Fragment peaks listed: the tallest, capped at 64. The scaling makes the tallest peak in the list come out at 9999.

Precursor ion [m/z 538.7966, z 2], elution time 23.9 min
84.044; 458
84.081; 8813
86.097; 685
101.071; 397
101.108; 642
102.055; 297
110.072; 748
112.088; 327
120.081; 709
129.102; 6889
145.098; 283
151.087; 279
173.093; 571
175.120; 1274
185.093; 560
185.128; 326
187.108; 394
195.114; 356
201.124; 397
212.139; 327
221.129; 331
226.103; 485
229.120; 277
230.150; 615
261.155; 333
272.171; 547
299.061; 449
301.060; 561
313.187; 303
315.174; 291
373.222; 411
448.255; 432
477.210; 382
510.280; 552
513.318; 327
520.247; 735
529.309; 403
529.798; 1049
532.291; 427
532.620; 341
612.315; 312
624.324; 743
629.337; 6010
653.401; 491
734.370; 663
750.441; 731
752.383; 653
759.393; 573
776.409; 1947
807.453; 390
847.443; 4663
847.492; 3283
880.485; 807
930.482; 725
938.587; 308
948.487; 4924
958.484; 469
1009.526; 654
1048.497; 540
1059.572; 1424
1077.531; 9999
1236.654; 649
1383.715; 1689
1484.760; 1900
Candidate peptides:
1. KTAFPQQTR: very high, 99%
Modified residues: none | Chemical formula: C47H77N15O14 | Explained intensity: 44% | Backbone bonds with an ion: 6 of 8 | Protein's organism: Homo sapiens | Stretches of unproven order: Q6-T8
What each peak is:
| m/z | ion |
|---|---|
| 84.044 | immonium Q-NH3 |
| 84.081 | immonium K-NH3 |
| 101.071 | immonium Q |
| 101.108 | a1 |
| 112.088 | immonium R-NH3 |
| 120.081 | immonium F |
| 175.120 | y1 |
| 212.139 | b2-H2O |
| 230.150 | b2 |
| 315.174 | y5 2+ |
| 448.255 | b4 |
| 529.798 | parent-H2O 2+ |
| 532.291 | y4 |
| 612.315 | y5-NH3 |
| 629.337 | y5 |
| 759.393 | y6-NH3 |
| 776.409 | y6 |
| 847.443 | y7 |
| 930.482 | y8-H2O |
| 948.487 | y8 |

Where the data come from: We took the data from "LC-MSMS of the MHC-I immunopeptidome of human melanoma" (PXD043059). In terms of species, the sample is from Homo sapiens. Keep in mind that nobody digested this sample with a protease before measuring it. Spectrometer: orbitrap.